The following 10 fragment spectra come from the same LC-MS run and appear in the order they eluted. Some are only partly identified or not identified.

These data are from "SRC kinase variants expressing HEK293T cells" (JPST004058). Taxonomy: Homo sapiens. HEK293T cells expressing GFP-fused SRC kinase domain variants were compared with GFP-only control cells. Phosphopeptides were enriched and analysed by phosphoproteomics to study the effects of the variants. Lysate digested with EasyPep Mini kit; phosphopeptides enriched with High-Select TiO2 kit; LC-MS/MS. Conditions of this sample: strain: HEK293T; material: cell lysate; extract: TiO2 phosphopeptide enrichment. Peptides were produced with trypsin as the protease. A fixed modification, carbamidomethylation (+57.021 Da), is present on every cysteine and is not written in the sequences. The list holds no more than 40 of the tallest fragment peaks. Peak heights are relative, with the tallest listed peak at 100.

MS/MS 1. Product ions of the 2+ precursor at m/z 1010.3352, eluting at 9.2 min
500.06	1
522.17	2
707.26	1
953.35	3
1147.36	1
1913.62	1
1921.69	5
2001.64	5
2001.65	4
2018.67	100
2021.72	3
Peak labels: 522.17: y5, 707.26: y7
Proposed sequence: EAEEGEDDRDS[Phospho]ANGEDDS
ID confidence: 0.55
Could also be: EAEEGEDDRDSANGEDDS[Phospho] (confidence 0.05); none of these (confidence 0.40)
The doubt is over which residue is modified.
Observed mass: 2018.656 Da

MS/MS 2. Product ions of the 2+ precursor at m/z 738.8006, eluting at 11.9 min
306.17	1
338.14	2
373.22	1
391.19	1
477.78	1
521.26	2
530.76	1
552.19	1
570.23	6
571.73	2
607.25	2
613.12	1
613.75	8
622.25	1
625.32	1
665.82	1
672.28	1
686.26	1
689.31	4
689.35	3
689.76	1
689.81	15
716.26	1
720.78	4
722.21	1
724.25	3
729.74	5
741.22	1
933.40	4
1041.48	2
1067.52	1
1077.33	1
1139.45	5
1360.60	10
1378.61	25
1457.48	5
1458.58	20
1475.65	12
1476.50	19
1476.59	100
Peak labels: 1139.45: y10, 570.23: y10++, 613.75: y11++, 338.14: b3, 724.25: y6-H2O, 1041.48: y10-H3PO4, 686.26: y12-H2O++, 933.40: b9-H3PO4, 689.81: parent-H3PO4++, 1476.59: parent
Proposed sequence: SYSPDGKES[Phospho]PSDK
ID confidence: 0.75
Could also be: SYSPDGKESPS[Phospho]DK (confidence 0.10)
The doubt is over which residue is modified.
Observed mass: 1475.587 Da

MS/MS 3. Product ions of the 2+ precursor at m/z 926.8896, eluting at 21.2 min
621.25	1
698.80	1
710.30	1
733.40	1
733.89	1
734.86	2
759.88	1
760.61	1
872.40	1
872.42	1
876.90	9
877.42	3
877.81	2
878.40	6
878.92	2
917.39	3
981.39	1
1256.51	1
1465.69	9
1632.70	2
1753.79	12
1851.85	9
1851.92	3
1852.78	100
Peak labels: 872.40: y7, 1465.69: y12, 1632.70: y13, 981.39: b8, 1852.78: parent
Proposed sequence: YGS[Phospho]PPQRDPNWNGER
ID confidence: 0.60
Could also be: none of these (confidence 0.40)
Observed mass: 1851.765 Da

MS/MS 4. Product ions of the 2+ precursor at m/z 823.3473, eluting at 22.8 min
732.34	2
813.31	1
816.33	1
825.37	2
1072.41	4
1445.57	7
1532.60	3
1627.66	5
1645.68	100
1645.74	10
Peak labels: 1072.41: y7, 1445.57: y10, 1532.60: y11, 1645.68: parent
Proposed sequence: ISPFEHQTY[Phospho]CQR
ID confidence: 0.70
Could also be: ISPFEHQT[Phospho]YCQR (confidence 0.15)
The doubt is over which residue is modified.
Observed mass: 1644.680 Da

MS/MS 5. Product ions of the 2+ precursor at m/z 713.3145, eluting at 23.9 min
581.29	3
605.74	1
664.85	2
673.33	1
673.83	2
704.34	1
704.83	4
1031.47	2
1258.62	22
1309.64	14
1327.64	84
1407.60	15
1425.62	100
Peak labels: 581.29: y9++, 1258.62: y10, 1031.47: y8-NH3, 1425.62: parent
Proposed sequence: S[Phospho]PLAQMEEERR
ID confidence: 0.60
Could also be: none of these (confidence 0.40)
Observed mass: 1424.614 Da

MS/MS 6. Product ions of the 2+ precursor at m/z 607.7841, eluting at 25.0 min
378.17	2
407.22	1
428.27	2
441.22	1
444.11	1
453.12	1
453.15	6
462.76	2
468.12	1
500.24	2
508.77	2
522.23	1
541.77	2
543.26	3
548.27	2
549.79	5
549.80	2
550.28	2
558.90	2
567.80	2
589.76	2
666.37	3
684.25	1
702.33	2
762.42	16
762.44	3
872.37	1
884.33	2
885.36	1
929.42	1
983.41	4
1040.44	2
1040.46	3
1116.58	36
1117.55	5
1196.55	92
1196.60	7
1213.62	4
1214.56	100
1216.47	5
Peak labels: 762.42: y6, 929.42: y7, 543.26: y8++, 453.15: b3, 407.22: b7-H3PO4++, 1214.56: parent
Proposed sequence: ERS[Phospho]PTFLER
ID confidence: 0.90
Bond coverage: 3 of 8
Observed mass: 1213.554 Da

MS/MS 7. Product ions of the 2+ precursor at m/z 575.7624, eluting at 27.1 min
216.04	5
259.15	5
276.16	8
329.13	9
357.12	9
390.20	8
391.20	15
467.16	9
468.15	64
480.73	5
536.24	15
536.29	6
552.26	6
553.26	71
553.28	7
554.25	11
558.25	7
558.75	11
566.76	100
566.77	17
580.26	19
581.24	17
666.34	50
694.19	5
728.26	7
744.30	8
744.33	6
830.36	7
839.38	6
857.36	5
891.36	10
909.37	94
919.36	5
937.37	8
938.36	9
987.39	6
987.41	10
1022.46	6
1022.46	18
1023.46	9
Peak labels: 276.16: y2, 390.20: y3, 553.26: y4, 666.34: y5, 909.37: y6, 1022.46: y7, 536.24: y4-NH3, 891.36: y6-H2O, 467.16: b3-H2O, 468.15: b3-NH3, 580.26: b4-H2O, 581.24: b4-NH3, 744.30: b5-NH3, 857.36: b6-H2O, 987.39: b7-NH3, 566.76: parent-H2O++, 357.12: internal IY[Phospho], 216.04: Imm-Y(ph), 1023.46: y7 isotope
Proposed sequence: QIY[Phospho]IYNEK
ID confidence: 0.99
Bond coverage: 6 of 7
Observed mass: 1149.510 Da

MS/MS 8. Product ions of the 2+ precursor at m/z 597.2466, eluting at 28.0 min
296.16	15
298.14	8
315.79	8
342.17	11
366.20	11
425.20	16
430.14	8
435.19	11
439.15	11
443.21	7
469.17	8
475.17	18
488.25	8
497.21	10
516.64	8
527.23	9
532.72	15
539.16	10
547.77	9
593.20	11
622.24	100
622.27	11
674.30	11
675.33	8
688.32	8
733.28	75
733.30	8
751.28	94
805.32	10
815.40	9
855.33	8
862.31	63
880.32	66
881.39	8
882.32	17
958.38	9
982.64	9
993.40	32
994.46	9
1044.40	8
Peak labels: 475.17: y3, 622.24: y4, 751.28: y5, 880.32: y6, 993.40: y7, 497.21: y7++, 532.72: y8++, 443.21: b4, 733.28: y5-H2O, 862.31: y6-H2O, 296.16: b3-H2O, 425.20: b4-H2O
Proposed sequence: EALEEFY[Phospho]GR
ID confidence: 0.99
Bond coverage: 6 of 8
Observed mass: 1192.479 Da

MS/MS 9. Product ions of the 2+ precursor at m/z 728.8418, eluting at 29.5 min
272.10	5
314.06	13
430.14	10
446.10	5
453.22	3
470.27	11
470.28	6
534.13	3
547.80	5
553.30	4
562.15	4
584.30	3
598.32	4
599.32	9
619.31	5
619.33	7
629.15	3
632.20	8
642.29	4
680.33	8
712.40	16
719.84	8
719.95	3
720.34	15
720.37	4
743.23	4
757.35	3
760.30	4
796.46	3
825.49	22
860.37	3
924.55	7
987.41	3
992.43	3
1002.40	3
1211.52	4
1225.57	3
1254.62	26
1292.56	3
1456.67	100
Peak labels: 470.27: y4, 599.32: y5, 712.40: y6, 825.49: y7, 924.55: y8, 584.30: y9++, 1254.62: y10, 632.20: b5, 987.41: b8, 1211.52: b10, 619.31: y10-NH3++, 1292.56: b11-H2O, 719.84: parent-H2O++, 1456.67: parent, 430.14: internal SY[Phospho]V, 446.10: internal DSY[Phospho]
Proposed sequence: SDSY[Phospho]VLLEHSVK
ID confidence: 0.95
Bond coverage: 8 of 11
Observed mass: 1455.669 Da

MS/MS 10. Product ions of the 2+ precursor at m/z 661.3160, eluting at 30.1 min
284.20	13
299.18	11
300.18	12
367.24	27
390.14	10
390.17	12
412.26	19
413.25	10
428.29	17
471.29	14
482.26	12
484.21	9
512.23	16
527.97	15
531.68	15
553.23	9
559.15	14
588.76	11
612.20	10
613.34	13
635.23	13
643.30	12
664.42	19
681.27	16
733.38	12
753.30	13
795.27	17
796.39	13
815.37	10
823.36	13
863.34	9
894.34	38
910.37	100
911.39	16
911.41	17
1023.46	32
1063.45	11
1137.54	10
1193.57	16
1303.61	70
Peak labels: 390.14: y2, 681.27: y4, 910.37: y7, 1023.46: y8, 512.23: y8++, 1193.57: y10, 299.18: b3, 412.26: b4, 588.76: y10-NH3++, 482.26: b5-NH3, 284.20: internal GLI
Proposed sequence: QGLISAAQYY[Phospho]K
ID confidence: 0.90
Could also be: QGLISAAQY[Phospho]YK (confidence 0.10)
The doubt is over which residue is modified.
Bond coverage: 5 of 10
Observed mass: 1320.617 Da